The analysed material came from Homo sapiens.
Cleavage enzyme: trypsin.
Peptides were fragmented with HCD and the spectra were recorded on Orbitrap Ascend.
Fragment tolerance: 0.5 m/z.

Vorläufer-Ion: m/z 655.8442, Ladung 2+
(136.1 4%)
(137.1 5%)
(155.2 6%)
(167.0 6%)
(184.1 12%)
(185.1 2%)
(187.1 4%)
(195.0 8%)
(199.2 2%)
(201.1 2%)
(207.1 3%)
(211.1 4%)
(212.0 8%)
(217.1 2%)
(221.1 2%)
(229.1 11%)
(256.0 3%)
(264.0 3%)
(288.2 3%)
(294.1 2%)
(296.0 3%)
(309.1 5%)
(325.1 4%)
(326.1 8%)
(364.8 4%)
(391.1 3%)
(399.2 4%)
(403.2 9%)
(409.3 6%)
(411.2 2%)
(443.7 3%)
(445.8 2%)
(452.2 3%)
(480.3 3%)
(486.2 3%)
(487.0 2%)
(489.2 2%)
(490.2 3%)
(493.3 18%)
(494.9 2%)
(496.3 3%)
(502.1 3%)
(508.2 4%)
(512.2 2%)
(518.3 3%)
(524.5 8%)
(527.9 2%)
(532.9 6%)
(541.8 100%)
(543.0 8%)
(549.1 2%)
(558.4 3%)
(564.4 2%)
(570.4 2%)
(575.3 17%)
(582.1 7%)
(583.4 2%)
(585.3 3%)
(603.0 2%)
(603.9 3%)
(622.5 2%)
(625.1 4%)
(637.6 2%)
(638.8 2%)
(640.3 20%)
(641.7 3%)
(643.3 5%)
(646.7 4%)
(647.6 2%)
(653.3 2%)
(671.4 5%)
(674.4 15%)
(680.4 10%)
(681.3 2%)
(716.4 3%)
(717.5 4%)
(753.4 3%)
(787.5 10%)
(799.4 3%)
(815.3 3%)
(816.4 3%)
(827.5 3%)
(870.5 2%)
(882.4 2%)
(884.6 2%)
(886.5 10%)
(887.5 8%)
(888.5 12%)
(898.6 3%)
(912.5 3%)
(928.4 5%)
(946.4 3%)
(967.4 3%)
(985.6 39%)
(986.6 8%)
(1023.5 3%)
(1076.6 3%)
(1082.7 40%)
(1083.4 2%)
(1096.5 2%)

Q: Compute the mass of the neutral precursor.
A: Subtract 1.00728 from the m/z and multiply the result by 2: 1309.674 Da.

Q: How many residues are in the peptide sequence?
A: It contains 12 residues.

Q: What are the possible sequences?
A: NNPPTLVGDFTK[Label:13C(6)15N(2)] [very high]

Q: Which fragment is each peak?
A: 137.1 (y1-H2O) | 155.2 (y1) | 201.1 (a2) | 211.1 (b2-H2O) | 212.0 (b2-NH3) | 229.1 (b2) | 309.1 (b3-NH3) | 326.1 (b3) | 403.2 (y3) | 493.3 (y9++) | 496.3 (a5) | 518.3 (y4) | 541.8 (y10++) | 575.3 (y5) | 674.4 (y6) | 787.5 (y7) | 888.5 (y8) | 985.6 (y9) | 986.6 (y9 isotope) | 1082.7 (y10)

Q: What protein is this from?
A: Serine/threonine-protein kinase 26 (STK26, Q9P289), residues 234 to 245.

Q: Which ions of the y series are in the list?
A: y1, y3, y4, y5, y6, y7, y8, y9 and y10.

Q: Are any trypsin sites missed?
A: No site was missed.